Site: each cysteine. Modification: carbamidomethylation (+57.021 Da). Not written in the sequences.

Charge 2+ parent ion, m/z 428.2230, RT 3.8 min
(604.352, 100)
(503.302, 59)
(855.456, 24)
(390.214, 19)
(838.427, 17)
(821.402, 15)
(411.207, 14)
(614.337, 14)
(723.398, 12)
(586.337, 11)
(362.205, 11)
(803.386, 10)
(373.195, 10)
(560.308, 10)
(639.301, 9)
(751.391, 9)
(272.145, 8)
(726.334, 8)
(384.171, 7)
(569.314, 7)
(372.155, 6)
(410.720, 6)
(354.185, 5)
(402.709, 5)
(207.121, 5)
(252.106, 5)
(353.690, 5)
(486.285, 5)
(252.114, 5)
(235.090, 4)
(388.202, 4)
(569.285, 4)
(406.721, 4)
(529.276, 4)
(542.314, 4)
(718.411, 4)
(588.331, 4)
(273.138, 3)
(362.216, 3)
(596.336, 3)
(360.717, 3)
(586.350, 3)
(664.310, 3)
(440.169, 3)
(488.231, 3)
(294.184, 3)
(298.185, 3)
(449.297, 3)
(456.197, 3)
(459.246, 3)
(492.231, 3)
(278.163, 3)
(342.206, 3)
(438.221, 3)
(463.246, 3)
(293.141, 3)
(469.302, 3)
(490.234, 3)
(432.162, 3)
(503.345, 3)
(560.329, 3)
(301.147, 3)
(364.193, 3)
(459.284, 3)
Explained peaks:
- 252.106: b2
- 362.205: y6-H2O^2
- 390.214: y3
- 503.302: y4
- 586.337: y5-H2O
- 604.352: y5
- 664.310: b6-NH3
- 723.398: y6-H2O
Assignment: NHTLTNR [more likely than not]
Measured neutral mass: 854.431 Da

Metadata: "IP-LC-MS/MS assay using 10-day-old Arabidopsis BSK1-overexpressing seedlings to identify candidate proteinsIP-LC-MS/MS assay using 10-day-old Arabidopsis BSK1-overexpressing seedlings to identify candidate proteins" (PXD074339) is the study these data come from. Sampled organism(s): Arabidopsis thaliana. Proteins were subjected to digestion with trypsin. Fragmentation: CID; instrument: timsTOF Pro.